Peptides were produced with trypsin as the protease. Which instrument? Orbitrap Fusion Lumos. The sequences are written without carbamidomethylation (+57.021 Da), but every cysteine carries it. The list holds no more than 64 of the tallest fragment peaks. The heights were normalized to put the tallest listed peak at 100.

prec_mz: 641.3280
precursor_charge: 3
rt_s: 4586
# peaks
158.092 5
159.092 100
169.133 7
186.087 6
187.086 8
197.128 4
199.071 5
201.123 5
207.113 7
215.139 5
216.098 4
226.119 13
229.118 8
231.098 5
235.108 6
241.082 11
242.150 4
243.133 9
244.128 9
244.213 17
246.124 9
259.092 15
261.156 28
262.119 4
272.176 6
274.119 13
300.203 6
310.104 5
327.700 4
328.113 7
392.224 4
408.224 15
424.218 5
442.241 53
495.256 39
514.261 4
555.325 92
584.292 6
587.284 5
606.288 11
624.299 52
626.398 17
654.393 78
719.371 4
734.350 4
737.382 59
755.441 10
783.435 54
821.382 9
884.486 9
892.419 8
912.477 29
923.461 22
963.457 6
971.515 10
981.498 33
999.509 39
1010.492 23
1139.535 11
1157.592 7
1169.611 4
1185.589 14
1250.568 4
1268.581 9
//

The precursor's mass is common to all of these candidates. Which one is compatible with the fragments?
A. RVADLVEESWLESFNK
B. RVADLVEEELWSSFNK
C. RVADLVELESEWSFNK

A fits best. The matched b and y ions number 18 for A, 13 for B and 11 for C.

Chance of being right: 99%
Ion assignments:
159.092	immonium W
201.123	int(DL-CO)
207.113	int(SF-CO)
215.139	int(LE-CO)
229.118	int(DL)
231.098	int(EE-CO)
235.108	int(SF)
241.082	int(EE-H2O)
243.133	int(LE)
244.128	y2-NH3
246.124	int(SW-CO)
259.092	int(EE)
261.156	y2
262.119	int(FN)
274.119	int(SW)
327.700	b6^2+
392.224	b7^2+
408.224	y3
442.241	b4
495.256	y4
555.325	b5
584.292	b10-H2O^2+
606.288	y5-H2O
624.299	y5
626.398	a6
654.393	b6
719.371	y6-H2O
737.382	y6
755.441	a7
783.435	b7
884.486	a8
912.477	b8
923.461	y7
971.515	a9
981.498	b9-H2O
999.509	b9
1010.492	y8
1139.535	y9
1157.592	a10
1185.589	b10
1250.568	y10-H2O
1268.581	y10